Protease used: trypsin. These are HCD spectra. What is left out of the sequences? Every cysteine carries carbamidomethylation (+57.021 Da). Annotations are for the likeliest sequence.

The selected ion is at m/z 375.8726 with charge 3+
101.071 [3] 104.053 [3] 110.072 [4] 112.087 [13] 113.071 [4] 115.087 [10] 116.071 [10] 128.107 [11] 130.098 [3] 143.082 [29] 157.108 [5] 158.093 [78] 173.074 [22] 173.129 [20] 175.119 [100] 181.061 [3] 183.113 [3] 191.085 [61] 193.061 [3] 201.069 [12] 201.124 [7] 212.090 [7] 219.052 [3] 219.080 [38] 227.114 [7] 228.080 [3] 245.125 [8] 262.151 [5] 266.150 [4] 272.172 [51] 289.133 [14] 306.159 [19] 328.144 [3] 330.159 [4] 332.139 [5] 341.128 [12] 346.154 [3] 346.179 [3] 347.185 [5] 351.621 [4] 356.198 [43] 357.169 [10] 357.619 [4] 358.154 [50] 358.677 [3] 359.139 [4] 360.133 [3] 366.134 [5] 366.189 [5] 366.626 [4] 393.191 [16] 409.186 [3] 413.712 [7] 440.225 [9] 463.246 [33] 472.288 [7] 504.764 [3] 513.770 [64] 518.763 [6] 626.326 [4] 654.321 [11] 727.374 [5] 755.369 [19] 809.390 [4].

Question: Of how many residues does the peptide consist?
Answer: Its length is 10 residues.

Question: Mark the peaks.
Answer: y1 +R = 175.119 | y2 +P = 272.172 | y6(2+) = 356.198 | y7(2+) +D = 413.712 | y8(2+) +V = 463.246 | y9(2+) +T = 513.770 | b2 +VT = 201.124 | y1-H2O = 157.108 | y1-NH3 = 158.093 | y7-NH3 = 809.390 | y9-H2O(2+) = 504.764 | b2-H2O = 183.113 | a2 = 173.129 | internal GPRE = 440.225 | imm. R-NH3 = 112.087

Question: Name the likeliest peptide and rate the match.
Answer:
- VTVDGPREPR, probability 0.99

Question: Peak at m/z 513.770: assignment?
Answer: Peak at m/z 513.770, assigned y9(2+): the last 9 residues (TVDGPREPR), charge 2+.

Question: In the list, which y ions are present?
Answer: y1, y2, y6, y7, y8 and y9.

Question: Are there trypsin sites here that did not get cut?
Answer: After R7; 1 in total.

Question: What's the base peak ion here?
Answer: Ion: y1. m/z: 175.119. Corresponds to the last residue (R), charge 1+.